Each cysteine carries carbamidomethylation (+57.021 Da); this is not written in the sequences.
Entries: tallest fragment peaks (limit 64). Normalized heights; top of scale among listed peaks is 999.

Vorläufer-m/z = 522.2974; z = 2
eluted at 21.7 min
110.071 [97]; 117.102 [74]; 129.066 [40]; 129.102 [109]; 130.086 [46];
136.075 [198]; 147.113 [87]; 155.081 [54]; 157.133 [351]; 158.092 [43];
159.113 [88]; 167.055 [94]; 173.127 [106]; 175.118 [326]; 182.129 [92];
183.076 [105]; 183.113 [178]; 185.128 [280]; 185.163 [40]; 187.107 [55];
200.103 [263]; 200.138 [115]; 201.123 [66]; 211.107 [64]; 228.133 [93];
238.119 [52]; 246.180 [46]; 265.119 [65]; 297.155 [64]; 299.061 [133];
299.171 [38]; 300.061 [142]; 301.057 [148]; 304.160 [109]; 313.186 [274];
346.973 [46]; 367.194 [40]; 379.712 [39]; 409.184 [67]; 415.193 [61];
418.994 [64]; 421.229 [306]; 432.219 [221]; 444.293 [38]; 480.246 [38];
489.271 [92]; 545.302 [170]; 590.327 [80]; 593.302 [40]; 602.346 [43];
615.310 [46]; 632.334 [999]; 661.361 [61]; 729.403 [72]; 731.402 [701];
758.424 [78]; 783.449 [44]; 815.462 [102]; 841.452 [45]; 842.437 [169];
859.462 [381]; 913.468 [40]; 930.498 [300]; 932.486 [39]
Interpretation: IAQVSLQER 98%
Formula: C44H78N14O15
Monoisotopic mass: 1042.5771 Da
Mass error: +3.0 ppm
Share of listed intensity explained: 68%
Backbone bonds with an ion: 8 of 8
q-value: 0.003
Precursor neutral mass: 1042.580 Da
Ion assignments: 175.118 is y1; 304.160 is y2; 432.219 is y3; 545.302 is y4; 632.334 is y5; 731.402 is y6; 859.462 is y7; 930.498 is y8; 185.128 is b2; 313.186 is b3; 158.092 is y1-NH3; 415.193 is y3-NH3; 615.310 is y5-NH3; 841.452 is y7-H2O; 842.437 is y7-NH3; 421.229 is y7-H2O++; 913.468 is y8-NH3; 157.133 is a2; 159.113 is internal-VS-CO; 173.127 is internal-SL-CO; 183.113 is internal-SL-H2O; 187.107 is internal-VS; 200.103 is internal-AQ; 200.138 is internal-QV-CO; 201.123 is internal-SL; 228.133 is internal-QV; 299.171 is internal-AQV

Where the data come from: Proteins were digested with trypsin. Fragmentation by HCD; spectra measured on Q Exactive.